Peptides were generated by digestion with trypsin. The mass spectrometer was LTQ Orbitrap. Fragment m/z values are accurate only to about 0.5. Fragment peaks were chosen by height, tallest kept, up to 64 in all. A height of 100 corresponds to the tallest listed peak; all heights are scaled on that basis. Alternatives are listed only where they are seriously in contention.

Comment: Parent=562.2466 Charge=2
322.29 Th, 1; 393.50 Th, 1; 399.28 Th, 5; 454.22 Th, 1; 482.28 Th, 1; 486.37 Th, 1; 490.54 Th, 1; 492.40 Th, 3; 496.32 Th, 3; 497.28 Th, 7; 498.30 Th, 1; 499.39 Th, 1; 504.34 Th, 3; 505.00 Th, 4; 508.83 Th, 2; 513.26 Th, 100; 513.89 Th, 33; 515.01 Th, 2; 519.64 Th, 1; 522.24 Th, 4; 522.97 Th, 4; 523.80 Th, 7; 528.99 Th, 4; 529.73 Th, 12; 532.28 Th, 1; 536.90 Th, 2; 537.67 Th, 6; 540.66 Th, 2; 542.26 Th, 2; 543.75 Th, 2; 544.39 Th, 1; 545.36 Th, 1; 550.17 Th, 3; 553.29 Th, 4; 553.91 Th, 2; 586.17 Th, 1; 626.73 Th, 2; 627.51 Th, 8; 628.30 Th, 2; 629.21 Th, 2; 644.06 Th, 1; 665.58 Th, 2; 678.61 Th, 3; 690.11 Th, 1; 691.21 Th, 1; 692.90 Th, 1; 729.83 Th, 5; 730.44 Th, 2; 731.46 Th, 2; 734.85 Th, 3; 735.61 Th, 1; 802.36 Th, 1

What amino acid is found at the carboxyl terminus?
Arginine, R.

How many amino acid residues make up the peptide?
It has 8 residues.

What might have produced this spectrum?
{"[+42.0106]-MRS[+79.9663]PHAFR": "90%"}

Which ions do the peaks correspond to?
399.28 b3-H3PO4
496.32 b4-H3PO4
497.28 b3
498.30 b3 13C
513.26 parent-H3PO4^2
627.51 y5